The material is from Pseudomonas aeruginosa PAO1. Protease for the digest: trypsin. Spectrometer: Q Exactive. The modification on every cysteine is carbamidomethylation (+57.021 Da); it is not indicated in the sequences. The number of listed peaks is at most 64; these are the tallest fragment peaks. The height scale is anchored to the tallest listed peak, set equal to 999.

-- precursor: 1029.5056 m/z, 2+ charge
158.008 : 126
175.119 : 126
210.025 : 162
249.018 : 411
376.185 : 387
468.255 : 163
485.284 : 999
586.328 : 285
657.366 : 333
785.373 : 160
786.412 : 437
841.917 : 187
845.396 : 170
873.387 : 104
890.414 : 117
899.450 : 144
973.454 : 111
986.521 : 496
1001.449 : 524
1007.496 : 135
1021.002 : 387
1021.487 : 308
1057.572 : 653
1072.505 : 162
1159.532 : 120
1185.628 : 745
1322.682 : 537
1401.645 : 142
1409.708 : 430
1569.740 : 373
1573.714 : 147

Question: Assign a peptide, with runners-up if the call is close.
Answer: IFDLCSHQASLEATPVNR
Assignment confidence: 0.99

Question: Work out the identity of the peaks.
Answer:
175.119	y1
485.284	y4
586.328	y5
657.366	y6
786.412	y7
986.521	y9
1057.572	y10
1185.628	y11
1322.682	y12
1409.708	y13
1569.740	y14
785.373	y14^2+
841.917	y15^2+
376.185	b3
873.387	b7
1001.449	b8
1159.532	b10
1401.645	b12
1573.714	b14
468.255	y4-NH3
890.414	y16-H2O^2+
845.396	a7
973.454	a8
1021.002	precursor-NH3^2+

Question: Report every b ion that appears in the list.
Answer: b3, b7, b8, b10, b12 and b14.

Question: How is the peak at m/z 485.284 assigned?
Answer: m/z 485.284, ion y4, the last 4 residues (PVNR), charge 1+.

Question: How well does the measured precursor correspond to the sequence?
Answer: m/z calculated: 1029.5073. Resulting error: -1.6 ppm.

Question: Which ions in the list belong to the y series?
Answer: y1, y4, y5, y6, y7, y9, y10, y11, y12, y13, y14 and y15.